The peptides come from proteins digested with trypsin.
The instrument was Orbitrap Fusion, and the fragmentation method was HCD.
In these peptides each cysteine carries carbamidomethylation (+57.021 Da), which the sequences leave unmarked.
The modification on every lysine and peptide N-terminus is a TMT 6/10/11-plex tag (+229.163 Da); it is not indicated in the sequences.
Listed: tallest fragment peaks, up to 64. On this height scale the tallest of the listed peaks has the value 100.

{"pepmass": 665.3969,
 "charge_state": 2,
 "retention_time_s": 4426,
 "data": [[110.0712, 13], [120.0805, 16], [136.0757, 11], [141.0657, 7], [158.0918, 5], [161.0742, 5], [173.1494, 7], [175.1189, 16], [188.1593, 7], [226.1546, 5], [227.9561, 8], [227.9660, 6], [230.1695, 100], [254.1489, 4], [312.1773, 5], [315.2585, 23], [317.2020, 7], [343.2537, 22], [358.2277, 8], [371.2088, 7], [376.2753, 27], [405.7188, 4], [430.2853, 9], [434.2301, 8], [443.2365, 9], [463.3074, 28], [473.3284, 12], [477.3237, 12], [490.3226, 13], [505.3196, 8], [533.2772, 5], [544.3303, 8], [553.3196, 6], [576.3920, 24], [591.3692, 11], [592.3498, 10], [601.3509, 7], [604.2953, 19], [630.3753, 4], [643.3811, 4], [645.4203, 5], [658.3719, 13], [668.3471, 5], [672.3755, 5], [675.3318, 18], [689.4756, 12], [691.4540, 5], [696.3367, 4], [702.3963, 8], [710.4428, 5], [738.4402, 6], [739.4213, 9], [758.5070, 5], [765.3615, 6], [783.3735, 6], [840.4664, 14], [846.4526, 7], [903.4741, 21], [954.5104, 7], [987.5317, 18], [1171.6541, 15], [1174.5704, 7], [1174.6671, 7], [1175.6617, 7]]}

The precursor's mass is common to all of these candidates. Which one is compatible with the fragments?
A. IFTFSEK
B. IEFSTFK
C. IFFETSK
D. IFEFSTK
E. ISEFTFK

Best fit: A
Looking at matched b and y ions, we get 11 for A, 4 for B, 7 for C, 7 for D and 5 for E.

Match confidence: 99%
Identified fragments: 120.0805 imm(F); 230.1695 whole tag; 315.2585 a(1); 343.2537 b(1); 376.2753 y(1); 490.3226 b(2); 505.3196 y(2); 591.3692 b(3); 592.3498 y(3); 710.4428 a(4); 738.4402 b(4); 739.4213 y(4); 840.4664 y(5); 954.5104 b(6); 987.5317 y(6)